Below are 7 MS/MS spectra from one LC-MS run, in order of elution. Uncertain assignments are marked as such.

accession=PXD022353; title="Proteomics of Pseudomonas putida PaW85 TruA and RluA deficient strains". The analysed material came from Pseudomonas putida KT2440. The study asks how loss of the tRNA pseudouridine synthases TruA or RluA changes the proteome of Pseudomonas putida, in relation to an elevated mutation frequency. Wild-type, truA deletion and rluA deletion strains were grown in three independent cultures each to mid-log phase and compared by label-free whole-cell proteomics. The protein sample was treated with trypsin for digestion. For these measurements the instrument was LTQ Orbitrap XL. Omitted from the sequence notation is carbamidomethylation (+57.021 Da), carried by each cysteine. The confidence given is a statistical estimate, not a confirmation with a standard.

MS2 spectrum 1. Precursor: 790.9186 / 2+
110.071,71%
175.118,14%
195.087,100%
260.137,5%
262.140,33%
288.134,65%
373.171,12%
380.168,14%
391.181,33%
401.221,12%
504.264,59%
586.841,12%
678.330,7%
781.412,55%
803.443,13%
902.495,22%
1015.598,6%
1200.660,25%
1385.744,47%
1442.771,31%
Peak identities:
175.118	y1 +R
803.443	y8
902.495	y9 +V
1015.598	y10 +I
1200.660	y13 +GGA
1385.744	y15 +GQ
1442.771	y16 +G
195.087	b2 +HG
380.168	b4 +GQ
678.330	b8
781.412	prec-H2O^2
110.071	immonium H
Proposed sequence: HGGQGGAIVNVSSVAAR picked at isotope +1
ID confidence: 90%

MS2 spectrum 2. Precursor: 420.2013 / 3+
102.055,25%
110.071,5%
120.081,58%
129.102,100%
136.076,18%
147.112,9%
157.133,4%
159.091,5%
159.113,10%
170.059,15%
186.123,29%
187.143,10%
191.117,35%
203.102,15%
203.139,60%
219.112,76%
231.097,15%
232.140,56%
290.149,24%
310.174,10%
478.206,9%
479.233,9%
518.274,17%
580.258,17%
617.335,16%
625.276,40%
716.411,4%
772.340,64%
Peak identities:
232.140	y2 +GR
478.206	y4 +MN[+0.9840]
625.276	y5 +F
772.340	y6 +F
479.233	y8^2 +GK
580.258	y10^2 +SD
231.097	y4-NH3^2
159.113	a2
120.081	immonium F
Proposed sequence: VSDGKFFMN[+0.9840]GR
ID confidence: 99%

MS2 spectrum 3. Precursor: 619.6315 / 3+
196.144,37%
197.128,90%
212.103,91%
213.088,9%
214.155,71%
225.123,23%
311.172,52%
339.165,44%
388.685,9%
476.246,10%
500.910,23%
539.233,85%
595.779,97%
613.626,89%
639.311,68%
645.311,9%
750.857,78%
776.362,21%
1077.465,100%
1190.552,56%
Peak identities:
476.246	y4
639.311	y5 +Y
776.362	y6 +H
388.685	y6^2
1077.465	y9 +GN[+0.9840]E
539.233	y9^2
1190.552	y10 +I
595.779	y10^2
645.311	y11^2 +V
750.857	y13^2 +PN
500.910	y13^3
225.123	b2-NH3
339.165	b3-H2O
214.155	a2
613.626	prec-H2O^3
212.103	internal PN
213.088	internal DP
311.172	internal PNV
Proposed sequence: QLDPNVIGN[+0.9840]EHYETAR
ID confidence: 85%

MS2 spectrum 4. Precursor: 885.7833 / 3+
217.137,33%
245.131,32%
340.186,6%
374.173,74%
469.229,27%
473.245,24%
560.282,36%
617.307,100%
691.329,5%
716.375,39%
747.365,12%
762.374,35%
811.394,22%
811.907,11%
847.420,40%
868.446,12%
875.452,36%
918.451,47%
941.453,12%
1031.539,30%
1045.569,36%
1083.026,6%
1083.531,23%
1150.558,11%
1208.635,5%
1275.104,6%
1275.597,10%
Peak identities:
560.282	y6
617.307	y7 +G
716.375	y8 +V
847.420	y9 +M
918.451	y10 +A
1031.539	y11 +I
245.131	b2 +MI
374.173	b3 +E
473.245	b4 +V
941.453	b8
217.137	a2
340.186	internal PEI
469.229	internal PEIE
Proposed sequence: MIEVPEIEPIEEGGVIAMVGPAGMGK picked at isotope +2
ID confidence: 85%

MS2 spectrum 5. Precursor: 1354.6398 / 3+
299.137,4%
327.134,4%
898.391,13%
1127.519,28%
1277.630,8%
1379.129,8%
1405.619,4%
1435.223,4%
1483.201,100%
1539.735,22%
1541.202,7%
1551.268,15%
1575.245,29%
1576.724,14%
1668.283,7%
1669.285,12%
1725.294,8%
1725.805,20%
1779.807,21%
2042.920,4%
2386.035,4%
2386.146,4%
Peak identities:
898.391	y8
1127.519	y10 +TK
1405.619	y12 +YD
1779.807	y15 +FNI
1483.201	y26^2
1539.735	y27^2 +L
1575.245	y28^2 +A
1668.283	y29^2 +W
1725.294	y30^2 +N
327.134	b2 +YY
299.137	a2
1725.805	y30^2 iso1
Proposed sequence: YYANVNWALPISDNQGLVFDFNIYDTKSEGSAEYR picked at isotope +2
ID confidence: 75%
Lower-ranked matches: YYANVN[+0.9840]WALPISDNQGLVFDFNIYDTKSEGSAEYR picked at isotope +1 (10%)
A deamidated peptide is hard to tell from a heavier isotope of the unmodified one.

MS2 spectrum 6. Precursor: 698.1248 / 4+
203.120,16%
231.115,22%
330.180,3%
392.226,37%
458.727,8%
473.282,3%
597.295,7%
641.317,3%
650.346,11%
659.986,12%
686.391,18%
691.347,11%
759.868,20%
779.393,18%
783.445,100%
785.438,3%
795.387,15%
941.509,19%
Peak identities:
473.282	y4
686.391	y7 +GGV
783.445	y8 +P
392.226	y8^2
941.509	y10 +SA
231.115	b2 +VM
330.180	b3 +V
203.120	a2
Proposed sequence: VMVIDSIQTIFTEQLQSAPGGVAQVR picked at isotope +2
ID confidence: 60%

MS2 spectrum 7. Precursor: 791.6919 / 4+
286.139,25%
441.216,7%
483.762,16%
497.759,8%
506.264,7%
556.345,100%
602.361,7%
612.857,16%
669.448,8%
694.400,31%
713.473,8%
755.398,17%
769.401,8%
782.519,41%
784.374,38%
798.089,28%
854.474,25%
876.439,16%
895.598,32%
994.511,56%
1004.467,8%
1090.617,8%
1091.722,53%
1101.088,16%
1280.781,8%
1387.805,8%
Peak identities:
556.345	y6
782.519	y8 +IL
895.598	y9 +I
1091.722	y11 +PV
784.374	b7
441.216	b8^2 +P
994.511	b9 +I
497.759	b9^2
769.401	b14^2
Proposed sequence: MAAERPQPIPVFAEMSSINPVIILPGALAK picked at isotope +3
ID confidence: 85%